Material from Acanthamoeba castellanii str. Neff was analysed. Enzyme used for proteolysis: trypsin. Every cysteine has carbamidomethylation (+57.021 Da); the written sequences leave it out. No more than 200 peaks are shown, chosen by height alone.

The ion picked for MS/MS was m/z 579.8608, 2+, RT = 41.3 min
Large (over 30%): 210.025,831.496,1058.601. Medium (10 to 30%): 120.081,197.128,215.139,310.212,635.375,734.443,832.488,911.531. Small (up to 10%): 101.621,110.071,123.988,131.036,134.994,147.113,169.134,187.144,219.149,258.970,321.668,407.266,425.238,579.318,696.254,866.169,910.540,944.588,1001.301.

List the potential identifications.
LTLPVLDFLK - 99%

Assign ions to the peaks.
{"147.113": "y1+", "407.266": "y3+", "635.375": "y5+", "734.443": "y6+", "831.496": "y7+", "944.588": "y8+", "215.139": "b2+", "197.128": "b2-H2O+", "310.212": "b3-H2O+", "187.144": "a2+", "425.238": "internal PVLD", "120.081": "F immonium"}

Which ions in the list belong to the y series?
y1, y3, y5, y6, y7 and y8.

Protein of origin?
CBS domain containing protein (ACA1_215750, L8GR40), residues 233 to 242.

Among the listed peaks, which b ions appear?
b2.